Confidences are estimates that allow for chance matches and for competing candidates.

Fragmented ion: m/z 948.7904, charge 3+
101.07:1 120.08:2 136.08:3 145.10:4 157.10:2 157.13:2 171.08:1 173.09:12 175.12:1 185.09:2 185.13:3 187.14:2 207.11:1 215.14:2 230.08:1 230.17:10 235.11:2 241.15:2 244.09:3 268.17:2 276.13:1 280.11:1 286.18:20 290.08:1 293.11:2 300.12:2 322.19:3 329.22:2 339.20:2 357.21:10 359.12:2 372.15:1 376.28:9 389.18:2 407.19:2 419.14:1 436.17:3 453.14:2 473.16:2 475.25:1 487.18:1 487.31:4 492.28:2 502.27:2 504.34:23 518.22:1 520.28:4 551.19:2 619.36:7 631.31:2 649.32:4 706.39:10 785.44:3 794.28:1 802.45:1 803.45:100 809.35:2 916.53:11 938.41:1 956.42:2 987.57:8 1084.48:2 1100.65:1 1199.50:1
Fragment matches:
immonium Q: 101.07
immonium F: 120.08
immonium Y: 136.08
a2: 145.10
PS-CO internal: 157.10
AL-CO internal: 157.13
b2: 173.09
PS internal: 185.09
AL internal: 185.13
TL-CO internal: 187.14
AY-CO internal: 207.11
TL internal: 215.14
DN internal: 230.08
cleaved tag: 230.17
AY internal: 235.11
QD internal: 244.09
b3-H2O: 268.17
FQ internal: 276.13
b3: 286.18
EC[+57.0215] internal: 290.08
YE internal: 293.11
PSD internal: 300.12
a4: 329.22
b4-H2O: 339.20
b4: 357.21
DQD internal: 359.12
QDQ internal: 372.15
y1: 376.28
C[+57.0215]FQ internal: 436.17
YEC[+57.0215] internal: 453.14
DQDN internal: 473.16
QDQD internal: 487.18
y2-NH3: 487.31
a5: 492.28
b5-H2O: 502.27
y2: 504.34
b5: 520.28
C[+57.0215]FQD internal: 551.19
y3: 619.36
b6-H2O: 631.31
b6: 649.32
y4: 706.39
y5-H2O: 785.44
y5: 803.45
b7: 809.35
y6: 916.53
b8-H2O: 938.41
b8: 956.42
y7: 987.57
b9: 1084.48
y8: 1100.65
b10: 1199.50
Proposed sequence: TALAYEC[+57.0215]FQDQDNSTLALPSDQK[+229.1629]
Estimated probability: 0.99
Mass error: +0.3 ppm; Explained intensity: 94%; Bonds covered: 17 of 22; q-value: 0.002; Species: Homo sapiens; Neutral mass: 2843.349 Da; Order taken from the database: T1-A2, Q11-T15

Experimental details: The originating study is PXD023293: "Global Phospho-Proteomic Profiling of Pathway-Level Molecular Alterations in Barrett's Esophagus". The sample is from Homo sapiens. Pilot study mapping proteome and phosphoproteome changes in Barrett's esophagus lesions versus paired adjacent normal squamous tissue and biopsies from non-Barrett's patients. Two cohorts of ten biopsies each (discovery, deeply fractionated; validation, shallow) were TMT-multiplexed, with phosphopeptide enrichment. Conditions of this sample: material: esophageal biopsy; multiplexed: Barrett's esophagus, paired adjacent normal and non-Barrett's control biopsies. The protease here was trypsin. Measurements were performed with Q Exactive HF-X as the instrument. Charge deconvolution was applied to those fragments whose charge was readable.